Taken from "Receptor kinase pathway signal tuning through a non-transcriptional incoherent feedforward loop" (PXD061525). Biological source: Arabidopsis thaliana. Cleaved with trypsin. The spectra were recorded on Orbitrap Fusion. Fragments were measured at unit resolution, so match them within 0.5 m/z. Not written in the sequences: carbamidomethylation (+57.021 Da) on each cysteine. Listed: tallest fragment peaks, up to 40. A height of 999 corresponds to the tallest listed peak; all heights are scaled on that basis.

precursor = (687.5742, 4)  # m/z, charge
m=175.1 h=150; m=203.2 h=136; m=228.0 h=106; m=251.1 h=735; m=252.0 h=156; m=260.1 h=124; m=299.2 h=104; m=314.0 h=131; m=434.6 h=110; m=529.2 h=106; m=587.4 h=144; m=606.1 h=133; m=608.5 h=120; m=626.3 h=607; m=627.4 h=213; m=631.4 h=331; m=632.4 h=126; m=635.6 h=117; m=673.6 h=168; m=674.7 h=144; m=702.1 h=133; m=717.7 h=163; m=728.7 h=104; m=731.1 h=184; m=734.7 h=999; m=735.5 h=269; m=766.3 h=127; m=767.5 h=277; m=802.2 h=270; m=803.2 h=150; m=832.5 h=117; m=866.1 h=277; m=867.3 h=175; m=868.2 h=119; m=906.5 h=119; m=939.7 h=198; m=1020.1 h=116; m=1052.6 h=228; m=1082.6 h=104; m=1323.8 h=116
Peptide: SDTGGEPPEFGAAADGDADRNMILGKR, 90%
Modifications: none
Calculated monoisotopic mass: 2746.2617 Da
Error: +2.2 ppm
Intensity explained: 50%
Precursor neutral mass: 2746.268 Da
Ion assignments: y1 or a2 = 175.1, b2 = 203.2, b6-H2O or y15-H2O^3 = 529.2, y10^2 = 587.4, b7-H2O = 626.3, b7-H2O+i = 627.4, b14-H2O^2 = 635.6, y12^2 = 673.6, b15^2 or y20^3 = 702.1, y6 = 717.7, y13^2 = 731.1, y21^3 = 734.7, y15^2 = 802.2, y17^2 = 866.1, y18^2 = 939.7, y20^2 = 1052.6